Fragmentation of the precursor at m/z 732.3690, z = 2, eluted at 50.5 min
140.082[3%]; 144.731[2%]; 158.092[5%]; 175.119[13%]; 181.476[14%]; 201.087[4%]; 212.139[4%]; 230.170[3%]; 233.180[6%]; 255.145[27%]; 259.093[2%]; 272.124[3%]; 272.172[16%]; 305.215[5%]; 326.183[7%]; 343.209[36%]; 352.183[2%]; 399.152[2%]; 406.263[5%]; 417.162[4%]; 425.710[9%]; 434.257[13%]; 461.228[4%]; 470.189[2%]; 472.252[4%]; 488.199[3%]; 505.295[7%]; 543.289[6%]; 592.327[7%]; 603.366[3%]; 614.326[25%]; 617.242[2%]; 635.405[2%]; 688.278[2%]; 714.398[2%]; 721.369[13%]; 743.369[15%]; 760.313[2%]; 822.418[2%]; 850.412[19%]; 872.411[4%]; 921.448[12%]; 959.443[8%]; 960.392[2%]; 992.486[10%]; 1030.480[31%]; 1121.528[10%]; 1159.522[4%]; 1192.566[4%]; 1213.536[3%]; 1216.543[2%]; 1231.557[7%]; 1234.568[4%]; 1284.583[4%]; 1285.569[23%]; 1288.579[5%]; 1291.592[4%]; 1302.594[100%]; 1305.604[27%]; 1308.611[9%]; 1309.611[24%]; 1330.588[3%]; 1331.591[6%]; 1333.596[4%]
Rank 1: [TMTpro]-EASEEAAEAPR (confidence 0.99)
Mods: a TMTpro tag on the N-terminus
Elemental formula: C54[13C]7H99N15[15N]2O24
Error: +0.7 ppm
Share of listed intensity explained: 51%
Cleavages seen: 10 of 10
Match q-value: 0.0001
From protein: Chloride intracellular channel protein 6 (Clic6, Q8BHB9)
Protein's organism: Mus musculus
Marked peaks: 175.119 y1 | 272.172 y2 | 343.209 y3 | 472.252 y4 | 543.289 y5 | 614.326 y6 | 743.369 y7 | 872.411 y8 | 959.443 y9 | 1030.480 y10 | 434.257 b1 | 505.295 b2 | 592.327 b3 | 721.369 b4 | 850.412 b5 | 921.448 b6 | 992.486 b7 | 1121.528 b8 | 1192.566 b9 | 158.092 y1-NH3 | 255.145 y2-NH3 | 326.183 y3-NH3 | 406.263 a1 | 822.418 a5 | 201.087 EA internal | 259.093 EE internal | 272.124 EAA internal | 417.162 ASEE internal | 305.215 intact tag

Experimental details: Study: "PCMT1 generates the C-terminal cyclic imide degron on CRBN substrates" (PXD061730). The study covers Homo sapiens and Mus musculus. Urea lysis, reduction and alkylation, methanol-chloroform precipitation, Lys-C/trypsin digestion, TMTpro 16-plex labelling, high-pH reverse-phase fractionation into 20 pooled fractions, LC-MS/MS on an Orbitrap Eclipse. Sample conditions: run type: fraction series; material: hippocampus; tmt channels: wild type and Crbn knockout mice (4 each); fraction: 7. Digestion enzyme: trypsin. Which instrument and fragmentation? Orbitrap Eclipse and HCD.